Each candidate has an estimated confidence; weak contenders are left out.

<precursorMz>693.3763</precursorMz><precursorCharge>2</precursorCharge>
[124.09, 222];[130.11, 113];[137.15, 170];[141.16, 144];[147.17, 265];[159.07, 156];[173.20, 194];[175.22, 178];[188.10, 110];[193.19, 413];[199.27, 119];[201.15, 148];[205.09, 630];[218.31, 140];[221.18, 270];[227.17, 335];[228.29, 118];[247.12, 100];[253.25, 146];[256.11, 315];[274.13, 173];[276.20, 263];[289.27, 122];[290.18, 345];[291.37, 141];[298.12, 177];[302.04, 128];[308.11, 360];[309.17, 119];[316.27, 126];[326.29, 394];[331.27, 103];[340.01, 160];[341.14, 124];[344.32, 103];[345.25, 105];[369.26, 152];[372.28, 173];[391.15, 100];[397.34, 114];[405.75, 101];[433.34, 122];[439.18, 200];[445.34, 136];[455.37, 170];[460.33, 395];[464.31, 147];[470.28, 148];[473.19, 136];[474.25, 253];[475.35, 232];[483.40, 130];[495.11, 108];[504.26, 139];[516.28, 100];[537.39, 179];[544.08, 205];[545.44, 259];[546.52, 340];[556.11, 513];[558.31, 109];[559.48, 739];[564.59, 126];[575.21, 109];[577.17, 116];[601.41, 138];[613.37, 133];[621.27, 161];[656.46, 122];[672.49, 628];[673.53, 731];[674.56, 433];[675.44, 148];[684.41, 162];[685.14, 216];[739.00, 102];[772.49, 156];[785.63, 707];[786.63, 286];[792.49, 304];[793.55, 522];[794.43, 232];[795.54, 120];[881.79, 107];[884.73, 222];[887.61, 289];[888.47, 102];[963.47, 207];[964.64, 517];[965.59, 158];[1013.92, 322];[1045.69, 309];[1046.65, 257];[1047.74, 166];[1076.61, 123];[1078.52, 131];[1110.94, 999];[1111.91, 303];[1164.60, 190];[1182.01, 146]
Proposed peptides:
1. GM(+15.99)APEVLIVSPTR: 99%
Molecular formula: C60H104N16O19S | Calculated monoisotopic mass: 1384.7384 Da | Protein match: RNA helicase (DR_0335, Q9RXH8) | Taxon: Deinococcus radiodurans | Measured neutral mass: 1384.738 Da
Interpreted peaks:
- y(1), 175.22
- b(2), 205.09
- b(3) or y(2), 276.20
- a(4), 345.25
- y(4), 460.33
- y(10)^2+, 556.11
- y(5), 559.48
- b(6), 601.41
- y(6), 672.49
- precursor-H2O^2+, 684.41
- y(7), 785.63
- y(7) 13C, 786.63
- y(8), 884.73
- y(9), 1013.92
- y(10), 1110.94
- y(10) 13C, 1111.91
- y(11), 1182.01

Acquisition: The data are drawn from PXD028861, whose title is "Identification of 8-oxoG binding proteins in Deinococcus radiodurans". Source organism: Deinococcus radiodurans R1 = ATCC 13939 = DSM 20539. Proteins were subjected to digestion with trypsin. Precursor fragmentation: HCD. The fragment scans are low resolution (about ±0.5 m/z).